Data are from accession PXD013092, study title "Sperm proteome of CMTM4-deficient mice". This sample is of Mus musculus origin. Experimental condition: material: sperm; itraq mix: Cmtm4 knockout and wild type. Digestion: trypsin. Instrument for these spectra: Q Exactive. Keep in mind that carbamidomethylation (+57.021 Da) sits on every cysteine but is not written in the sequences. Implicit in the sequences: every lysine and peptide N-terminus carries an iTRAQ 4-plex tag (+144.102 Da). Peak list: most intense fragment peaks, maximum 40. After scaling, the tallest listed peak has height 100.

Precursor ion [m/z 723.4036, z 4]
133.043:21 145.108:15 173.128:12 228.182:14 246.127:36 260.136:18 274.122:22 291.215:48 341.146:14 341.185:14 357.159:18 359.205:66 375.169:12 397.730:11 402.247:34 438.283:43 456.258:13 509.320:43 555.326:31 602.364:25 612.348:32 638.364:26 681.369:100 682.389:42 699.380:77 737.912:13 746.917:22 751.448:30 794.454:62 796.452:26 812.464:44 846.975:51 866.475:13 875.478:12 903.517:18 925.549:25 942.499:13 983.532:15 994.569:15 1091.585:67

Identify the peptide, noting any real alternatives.
- DVPVGSIICITVEKPQDIEAFK - firm

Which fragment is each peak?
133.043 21 C(cam) immonium
145.108 15 tag ion
173.128 12 n/a
228.182 14 n/a
246.127 36 internal IC-CO
260.136 18 b1+
274.122 22 internal IC
291.215 48 y1+
341.146 14 internal PQD
341.185 14 internal PVGS
357.159 18 internal CIT-H2O
359.205 66 b2+
375.169 12 internal CIT
397.730 11 n/a
402.247 34 internal EK
438.283 43 y2+
456.258 13 b3+
509.320 43 y3+
555.326 31 b4+
602.364 25 internal TVEK
612.348 32 b5+
638.364 26 y4+
681.369 100 b6-H2O+
682.389 42 y9++
699.380 77 b6+
737.912 13 y10-H2O++
746.917 22 y10++
751.448 30 y5+
794.454 62 b7-H2O+
796.452 26 y11++
812.464 44 b7+
846.975 51 y12++
866.475 13 y6+
875.478 12 n/a
903.517 18 y13++
925.549 25 b8+
942.499 13 n/a
983.532 15 y14++
994.569 15 n/a
1091.585 67 y8+

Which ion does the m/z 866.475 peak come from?
The ion observed at m/z 866.475 is y6+. It represents the last 6 residues (DIEAFK), charge 1+.

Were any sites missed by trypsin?
The peptide contains none.

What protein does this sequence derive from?
Dihydrolipoyllysine-residue acetyltransferase component of pyruvate dehydrogenase complex, mitochondrial (Dlat, Q8BMF4), residues 155 to 176.